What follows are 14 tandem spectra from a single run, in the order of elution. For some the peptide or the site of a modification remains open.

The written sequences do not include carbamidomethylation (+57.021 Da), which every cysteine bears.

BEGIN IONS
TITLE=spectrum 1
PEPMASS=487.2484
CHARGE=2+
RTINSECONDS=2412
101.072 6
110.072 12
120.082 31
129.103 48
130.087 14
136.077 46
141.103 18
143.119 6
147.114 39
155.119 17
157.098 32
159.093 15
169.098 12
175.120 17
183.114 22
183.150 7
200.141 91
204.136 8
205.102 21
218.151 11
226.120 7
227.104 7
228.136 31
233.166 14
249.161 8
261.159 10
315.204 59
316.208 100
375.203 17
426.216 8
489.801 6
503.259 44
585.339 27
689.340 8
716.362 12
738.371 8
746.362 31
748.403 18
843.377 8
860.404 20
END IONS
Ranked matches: {"INGWGEAAR": "99%"}
Mods: none | Monoisotopic mass: 972.4777 Da | Bond coverage: 5 of 8 | Protein's organism: Candida albicans
Ion assignments: W immonium 159.093; y(1) 175.120; a(2) 200.141; b(2) 228.136; y(5) 503.259; y(6) 689.340; y(7) 746.362; y(8)-NH3 843.377; y(8) 860.404

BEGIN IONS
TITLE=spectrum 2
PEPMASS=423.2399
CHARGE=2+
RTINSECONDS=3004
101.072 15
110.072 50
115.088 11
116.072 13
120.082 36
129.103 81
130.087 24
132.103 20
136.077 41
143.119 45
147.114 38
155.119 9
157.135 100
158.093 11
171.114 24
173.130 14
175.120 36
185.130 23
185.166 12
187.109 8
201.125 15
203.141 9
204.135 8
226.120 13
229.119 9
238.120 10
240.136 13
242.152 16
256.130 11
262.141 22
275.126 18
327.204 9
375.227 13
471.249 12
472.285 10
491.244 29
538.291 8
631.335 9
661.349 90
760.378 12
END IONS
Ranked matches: {"AIGIANMR": "95%"}
Mods: none | Monoisotopic mass: 844.4589 Da | Bond coverage: 4 of 7 | Protein's organism: Candida albicans
Ion assignments: a(2) 157.135; y(1)-NH3 158.093; y(1) 175.120; b(2) 185.130; b(3) 242.152; y(4) 491.244; y(6) 661.349

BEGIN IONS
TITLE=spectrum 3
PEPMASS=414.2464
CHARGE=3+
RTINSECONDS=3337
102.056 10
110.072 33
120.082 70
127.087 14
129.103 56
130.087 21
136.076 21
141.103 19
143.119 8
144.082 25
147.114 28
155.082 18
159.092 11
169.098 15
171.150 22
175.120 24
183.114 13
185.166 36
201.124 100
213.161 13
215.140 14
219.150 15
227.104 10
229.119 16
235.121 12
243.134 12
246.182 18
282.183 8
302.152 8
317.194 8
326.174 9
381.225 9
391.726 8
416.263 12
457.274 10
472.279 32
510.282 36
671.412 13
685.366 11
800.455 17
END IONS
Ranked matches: {"DLVLEAKPEVK": "99%"}
Mods: none | Monoisotopic mass: 1239.7075 Da | Bond coverage: 7 of 10 | Protein's organism: Candida albicans
Ion assignments: E immonium 102.056; y(1)-H2O 129.103; y(1)-NH3 130.087; y(1) 147.114; a(2) 201.124; b(2) 229.119; y(2) 246.182; int. PEV 326.174; y(7)-H2O++ 391.726; y(8)++ 457.274; y(4) 472.279; y(6) 671.412; y(7) 800.455

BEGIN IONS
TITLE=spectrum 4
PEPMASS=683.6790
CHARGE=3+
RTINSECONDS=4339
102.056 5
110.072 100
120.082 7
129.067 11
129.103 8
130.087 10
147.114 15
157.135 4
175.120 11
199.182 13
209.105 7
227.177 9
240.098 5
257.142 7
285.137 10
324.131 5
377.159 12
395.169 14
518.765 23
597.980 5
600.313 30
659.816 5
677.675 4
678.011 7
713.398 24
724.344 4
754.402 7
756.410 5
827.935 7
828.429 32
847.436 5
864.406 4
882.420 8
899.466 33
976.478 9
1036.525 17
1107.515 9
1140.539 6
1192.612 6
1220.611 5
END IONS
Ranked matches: {"EQHFTVSAIHADLPQAER": "90%"}
Mods: none | Monoisotopic mass: 2048.0076 Da | Bond coverage: 9 of 17 | Protein's organism: Candida albicans
Ion assignments: a(1) 102.056; H immonium 110.072; F immonium 120.082; y(1) 175.120; int. HA 209.105; b(2)-H2O 240.098; int. HF-CO 257.142; int. HF 285.137; int. HAD 324.131; b(3)-H2O 377.159; b(3) 395.169; y(9)++ 518.765; y(16)+++ 597.980; y(5) 600.313; b(12)-H2O++ 659.816; prec-H2O+++ 677.675; prec-NH3+++ 678.011; y(6) 713.398; b(6)-H2O 724.344; y(14)++ 754.402; y(15)++ 827.935; y(7) 828.429; b(8)-H2O 882.420; y(8) 899.466; y(9) 1036.525

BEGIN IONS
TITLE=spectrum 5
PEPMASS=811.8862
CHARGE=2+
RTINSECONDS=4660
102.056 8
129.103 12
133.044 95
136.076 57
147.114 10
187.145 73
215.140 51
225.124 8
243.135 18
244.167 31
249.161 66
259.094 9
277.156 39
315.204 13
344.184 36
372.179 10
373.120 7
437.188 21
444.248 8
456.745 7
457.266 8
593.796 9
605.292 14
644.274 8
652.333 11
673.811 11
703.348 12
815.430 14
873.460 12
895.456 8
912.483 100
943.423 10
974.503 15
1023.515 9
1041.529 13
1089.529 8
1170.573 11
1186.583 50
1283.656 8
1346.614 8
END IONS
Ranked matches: {"YLCPDTGLCVEAPK": "99%"}
Mods: only the fixed ones | Monoisotopic mass: 1621.7480 Da | Bond coverage: 10 of 13 | Protein's organism: Candida albicans
Ion assignments: E immonium 102.056; y(1)-H2O 129.103; C(cam) immonium 133.044; Y immonium 136.076; y(1) 147.114; y(2) 244.167; a(2) 249.161; b(2) 277.156; y(3) 315.204; int. CPD 373.120; b(3) 437.188; y(4) 444.248; y(11)++ 593.796; int. PDTGLC 644.274; y(12)++ 673.811; y(6) 703.348; y(8) 873.460; y(9) 974.503; y(10) 1089.529; y(11) 1186.583; y(12) 1346.614

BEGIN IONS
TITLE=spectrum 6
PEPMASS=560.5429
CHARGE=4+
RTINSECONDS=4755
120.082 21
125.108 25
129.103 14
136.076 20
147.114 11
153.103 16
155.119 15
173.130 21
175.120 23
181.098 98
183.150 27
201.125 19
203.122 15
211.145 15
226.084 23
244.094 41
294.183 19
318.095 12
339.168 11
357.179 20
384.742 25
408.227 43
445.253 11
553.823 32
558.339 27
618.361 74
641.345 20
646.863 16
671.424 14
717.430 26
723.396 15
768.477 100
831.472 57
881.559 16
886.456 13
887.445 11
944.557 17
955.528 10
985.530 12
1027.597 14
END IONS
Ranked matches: {"ITENISSSDPPIYVSPNLHR": "60%", "something unlisted": "40%"}
Ion assignments: Y immonium 136.076; y(1) 175.120; y(11)++ 646.863; y(6) 723.396; y(8) 985.530

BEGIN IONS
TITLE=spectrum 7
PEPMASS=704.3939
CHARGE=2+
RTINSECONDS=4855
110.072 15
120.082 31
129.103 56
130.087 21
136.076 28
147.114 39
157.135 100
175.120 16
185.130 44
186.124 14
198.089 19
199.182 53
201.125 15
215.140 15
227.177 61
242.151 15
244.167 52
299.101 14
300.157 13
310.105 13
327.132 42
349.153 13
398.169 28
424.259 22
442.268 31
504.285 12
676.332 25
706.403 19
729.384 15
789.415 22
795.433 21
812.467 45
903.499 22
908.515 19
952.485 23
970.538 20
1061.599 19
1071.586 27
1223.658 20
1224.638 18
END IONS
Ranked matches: {"AIDSLIDKEYLK": "90%"}
Mods: none | Monoisotopic mass: 1406.7657 Da | Bond coverage: 5 of 11 | Protein's organism: Candida albicans
Ion assignments: y(1)-H2O 129.103; y(1)-NH3 130.087; Y immonium 136.076; y(1) 147.114; a(2) 157.135; b(2) 185.130; b(3) 300.157; y(6) 795.433; y(7) 908.515; y(10) 1223.658

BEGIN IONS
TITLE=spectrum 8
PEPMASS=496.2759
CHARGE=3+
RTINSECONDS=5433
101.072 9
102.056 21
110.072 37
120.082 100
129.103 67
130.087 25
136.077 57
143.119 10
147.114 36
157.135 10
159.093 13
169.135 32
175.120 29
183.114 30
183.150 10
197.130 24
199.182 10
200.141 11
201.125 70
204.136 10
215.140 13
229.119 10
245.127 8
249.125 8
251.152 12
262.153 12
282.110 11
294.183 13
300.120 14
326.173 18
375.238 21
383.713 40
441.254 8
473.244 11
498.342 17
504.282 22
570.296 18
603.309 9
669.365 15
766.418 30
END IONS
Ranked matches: {"LPHLLFYGPSGTGK": "60%", "something unlisted": "40%"}
Ion assignments: H immonium 110.072; F immonium 120.082; y(1)-H2O 129.103; y(1)-NH3 130.087; Y immonium 136.077; y(1) 147.114; a(2) 183.150; y(2) 204.136; y(7) 603.309

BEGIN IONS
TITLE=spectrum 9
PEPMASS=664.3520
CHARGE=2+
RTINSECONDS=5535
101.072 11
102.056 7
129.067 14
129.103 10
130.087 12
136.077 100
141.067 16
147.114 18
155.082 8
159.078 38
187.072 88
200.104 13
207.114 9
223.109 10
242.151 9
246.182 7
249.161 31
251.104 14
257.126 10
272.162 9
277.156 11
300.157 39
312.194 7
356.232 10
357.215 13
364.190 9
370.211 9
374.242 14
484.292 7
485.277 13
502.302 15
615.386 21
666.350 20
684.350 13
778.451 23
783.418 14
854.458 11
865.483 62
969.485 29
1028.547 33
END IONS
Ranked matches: {"GELYSYLQQVK": "99%"}
Mods: none | Monoisotopic mass: 1326.6820 Da | Bond coverage: 9 of 10 | Protein's organism: Candida albicans
Ion assignments: Q immonium 101.072; E immonium 102.056; y(1)-H2O 129.103; y(1)-NH3 130.087; Y immonium 136.077; y(1) 147.114; a(2) 159.078; b(2) 187.072; int. YS-CO 223.109; int. LQ 242.151; y(2) 246.182; int. LY-CO 249.161; int. YS 251.104; int. QQ 257.126; a(3) 272.162; int. LY 277.156; b(3) 300.157; y(3)-H2O 356.232; y(3)-NH3 357.215; int. LYS 364.190; int. LQQ 370.211; y(3) 374.242; y(4)-H2O 484.292; y(4)-NH3 485.277; y(4) 502.302; y(5) 615.386; y(6) 778.451; y(7) 865.483; y(8) 1028.547

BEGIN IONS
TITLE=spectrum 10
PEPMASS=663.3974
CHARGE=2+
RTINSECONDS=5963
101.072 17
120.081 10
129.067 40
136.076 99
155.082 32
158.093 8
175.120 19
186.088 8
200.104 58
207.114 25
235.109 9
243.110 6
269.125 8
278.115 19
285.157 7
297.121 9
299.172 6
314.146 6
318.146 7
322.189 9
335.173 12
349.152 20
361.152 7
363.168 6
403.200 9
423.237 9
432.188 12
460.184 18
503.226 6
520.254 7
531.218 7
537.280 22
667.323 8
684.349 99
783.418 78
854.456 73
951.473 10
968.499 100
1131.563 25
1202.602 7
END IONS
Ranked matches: {"QAVVDLQNVLVK": "60%", "something unlisted": "40%"}
Ion assignments: a(1) 101.072; b(2) 200.104; b(3) 299.172

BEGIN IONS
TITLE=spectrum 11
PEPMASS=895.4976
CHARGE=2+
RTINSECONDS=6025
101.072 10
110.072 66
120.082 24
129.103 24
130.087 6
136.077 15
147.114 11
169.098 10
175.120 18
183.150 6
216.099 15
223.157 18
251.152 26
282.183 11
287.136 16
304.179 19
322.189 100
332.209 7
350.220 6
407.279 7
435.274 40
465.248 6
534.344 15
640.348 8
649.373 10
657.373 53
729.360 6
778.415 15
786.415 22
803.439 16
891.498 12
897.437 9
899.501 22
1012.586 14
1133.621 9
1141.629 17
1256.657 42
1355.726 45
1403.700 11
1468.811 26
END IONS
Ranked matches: {"AIHLVDELIEPGTQVR": "99%"}
Mods: none | Monoisotopic mass: 1788.9734 Da | Bond coverage: 10 of 15 | Protein's organism: Candida albicans
Ion assignments: Q immonium 101.072; H immonium 110.072; y(1) 175.120; int. IH-CO 223.157; int. IH 251.152; int. GTQ 287.136; b(3)-H2O 304.179; b(3) 322.189; int. HLV 350.220; a(4) 407.279; b(4) 435.274; int. HLVD 465.248; b(5) 534.344; y(6)-NH3 640.348; b(6) 649.373; y(6) 657.373; b(7) 778.415; y(7) 786.415; y(14)++ 803.439; b(8) 891.498; y(8) 899.501; y(9) 1012.586; b(10) 1133.621; y(10) 1141.629; y(11) 1256.657; y(12) 1355.726; y(13) 1468.811

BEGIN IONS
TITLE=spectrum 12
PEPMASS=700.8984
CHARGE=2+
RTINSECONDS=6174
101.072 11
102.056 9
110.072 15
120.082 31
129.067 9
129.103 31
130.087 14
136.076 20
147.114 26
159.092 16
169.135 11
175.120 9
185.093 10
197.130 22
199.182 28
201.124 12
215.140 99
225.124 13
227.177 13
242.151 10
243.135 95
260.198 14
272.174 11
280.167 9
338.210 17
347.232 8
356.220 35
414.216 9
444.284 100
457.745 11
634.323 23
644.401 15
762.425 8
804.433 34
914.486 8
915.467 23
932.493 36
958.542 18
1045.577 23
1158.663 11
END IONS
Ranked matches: {"EILIQCSLPSIK": "99%"}
Mods: only the fixed ones | Monoisotopic mass: 1399.7745 Da | Bond coverage: 9 of 11 | Protein's organism: Candida albicans
Ion assignments: Q immonium 101.072; a(1) 102.056; y(1)-H2O 129.103; y(1)-NH3 130.087; y(1) 147.114; int. PS 185.093; int. IL-CO 199.182; int. SL 201.124; a(2) 215.140; b(2)-H2O 225.124; int. IL 227.177; int. IQ 242.151; b(2) 243.135; y(2) 260.198; b(3)-H2O 338.210; y(3) 347.232; b(3) 356.220; y(4) 444.284; y(8)-H2O++ 457.745; y(6) 644.401; y(7) 804.433; y(8)-H2O 914.486; y(8)-NH3 915.467; y(8) 932.493; y(9) 1045.577; y(10) 1158.663

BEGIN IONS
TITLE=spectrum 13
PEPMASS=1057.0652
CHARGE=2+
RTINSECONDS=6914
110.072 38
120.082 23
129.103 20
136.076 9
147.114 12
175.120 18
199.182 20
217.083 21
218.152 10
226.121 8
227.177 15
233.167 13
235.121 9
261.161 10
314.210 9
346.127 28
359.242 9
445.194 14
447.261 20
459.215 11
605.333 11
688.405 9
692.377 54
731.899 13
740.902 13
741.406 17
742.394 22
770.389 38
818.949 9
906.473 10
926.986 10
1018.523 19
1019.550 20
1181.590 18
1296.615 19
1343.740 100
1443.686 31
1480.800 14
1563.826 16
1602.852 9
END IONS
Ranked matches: {"FISEGVHPQVIVDGFEIAR": "99%"}
Mods: none | Monoisotopic mass: 2112.1004 Da | Bond coverage: 9 of 18 | Protein's organism: Candida albicans
Ion assignments: H immonium 110.072; F immonium 120.082; y(1) 175.120; int. SE 217.083; int. PQ 226.121; a(2) 233.167; int. HP 235.121; b(2) 261.161; y(3) 359.242; y(6) 692.377; y(13)-H2O++ 731.899; y(13)++ 740.902; y(13)++ iso1 741.406; a(7) 742.394; b(7) 770.389; y(15)++ 818.949; y(8) 906.473; y(17)++ 926.986; y(9) 1019.550; y(12) 1343.740; y(13) 1480.800
Looks chimeric with: LLSEEVFDYSQDQLTQAK, charge 2, m/z 1057.52; its peaks: y(1) 147.114; y(2) 218.152; b(2) 227.177; b(3) 314.210; y(4) 447.261; y(6) 688.405; y(9) 1018.523; y(10) 1181.590; y(11) 1296.615; y(12) 1443.686

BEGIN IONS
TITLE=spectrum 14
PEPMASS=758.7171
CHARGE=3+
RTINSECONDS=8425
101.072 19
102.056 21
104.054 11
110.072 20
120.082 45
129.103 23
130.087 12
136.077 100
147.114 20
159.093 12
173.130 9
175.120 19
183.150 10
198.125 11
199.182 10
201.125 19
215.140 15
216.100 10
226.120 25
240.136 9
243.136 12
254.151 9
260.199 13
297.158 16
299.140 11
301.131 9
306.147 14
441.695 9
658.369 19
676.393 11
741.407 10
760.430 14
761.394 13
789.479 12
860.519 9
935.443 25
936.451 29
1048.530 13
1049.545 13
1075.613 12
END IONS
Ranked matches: {"QDQPGAMTAAEVSQALSLTDLK": "90%"}
Mods: none | Monoisotopic mass: 2273.1209 Da | Bond coverage: 6 of 21 | Protein's organism: Candida albicans
Ion assignments: a(1) 101.072; E immonium 102.056; M immonium 104.054; y(1)-H2O 129.103; y(1)-NH3 130.087; y(1) 147.114; a(2) 216.100; int. PGA 226.120; y(2) 260.199; y(6) 676.393; y(7) 789.479; y(8) 860.519; y(10) 1075.613

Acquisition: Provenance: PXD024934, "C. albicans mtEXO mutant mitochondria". Sample species: Candida albicans. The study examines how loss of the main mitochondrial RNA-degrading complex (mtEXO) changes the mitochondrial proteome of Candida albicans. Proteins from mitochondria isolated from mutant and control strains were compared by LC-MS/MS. Conditions of this sample: material: isolated mitochondria; extract: FASP trypsin digest. Cleaved with trypsin. Instrument = LTQ Orbitrap Elite; fragmentation = HCD.